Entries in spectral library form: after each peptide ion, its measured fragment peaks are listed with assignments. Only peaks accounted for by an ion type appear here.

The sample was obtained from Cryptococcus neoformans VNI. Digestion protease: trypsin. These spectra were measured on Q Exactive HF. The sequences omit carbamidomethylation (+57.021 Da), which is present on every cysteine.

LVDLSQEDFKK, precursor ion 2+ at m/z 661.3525
185.165:100 a2;213.159:58 b2;86.097:56 imm(L/I);328.186:50 b3;
147.113:21 y1;72.081:19 imm(V);129.102:18 y1-H2O;555.276:14 y9²⁺;
413.274:9 a4;422.274:7 y3;441.268:6 b4;881.431:6 y7;
275.207:6 y2;604.809:5 y10²⁺;537.301:5 y4;201.123:5 LS internal;
666.343:5 y5;130.086:5 y1-NH3;229.118:4 DL internal;794.403:4 y6;
84.081:3 imm(K-NH3);444.209:3 DLSQ internal;652.343:3 precursor-H2O²⁺;102.055:2 imm(E);
1109.555:2 y9;497.765:2 y8²⁺;120.081:2 imm(F);316.150:2 DLS internal;
84.045:2 imm(E-H2O)
Assignment confidence: secure, 99%

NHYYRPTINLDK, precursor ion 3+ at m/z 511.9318
252.109:100 b2;147.113:88 y1;86.097:74 imm(L/I);506.258:70 precursor-NH3³⁺;
641.843:69 y10²⁺;129.102:59 y1-H2O;235.083:56 b2-NH3;130.086:44 y1-NH3;
84.081:41 imm(K-NH3);215.139:36 TI internal;473.917:32 y11³⁺;187.144:29 TI-CO internal;
110.072:21 imm(H);560.311:20 y9²⁺;262.140:20 y2;136.076:18 imm(Y);
580.286:17 b9²⁺;694.341:16 b11²⁺;415.172:14 b3;224.114:14 a2;
197.129:13 TI-H2O internal;70.066:12 imm(P);88.040:12 imm(D);74.061:9 y1²⁺;
87.056:9 a1;523.264:7 b8²⁺;367.672:7 b5²⁺;571.773:7 b9-NH3²⁺;
686.328:5 b11-NH3²⁺ isotope;505.928:5 precursor-H2O³⁺;398.145:5 b3-NH3;636.828:5 b10²⁺;
685.829:4 b11-NH3²⁺
Assignment confidence: secure, 99%

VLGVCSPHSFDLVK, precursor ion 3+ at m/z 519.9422
72.081:100 imm(V);185.165:72 a2;86.097:72 imm(L/I);213.159:25 b2;
673.331:19 y12²⁺;129.102:19 y1-H2O;147.113:17 y1;120.081:8 imm(F);
70.066:8 imm(P);133.043:7 imm(C(cam));595.286:7 y10²⁺;317.127:6 GVC internal;
246.181:5 y2;130.086:5 y1-NH3;270.180:4 b3;157.097:4 GV internal;
729.871:4 y13²⁺;359.265:4 y3;84.081:3 imm(K-NH3);88.040:3 imm(D);
143.118:3 LG-CO internal;248.070:2 CS internal;74.061:2 y1²⁺;404.160:2 GVCS internal;
110.071:2 imm(H);644.821:2 y11²⁺;171.113:2 LG internal;229.154:2 y2-NH3;
60.045:2 imm(S)
Assignment confidence: secure, 99%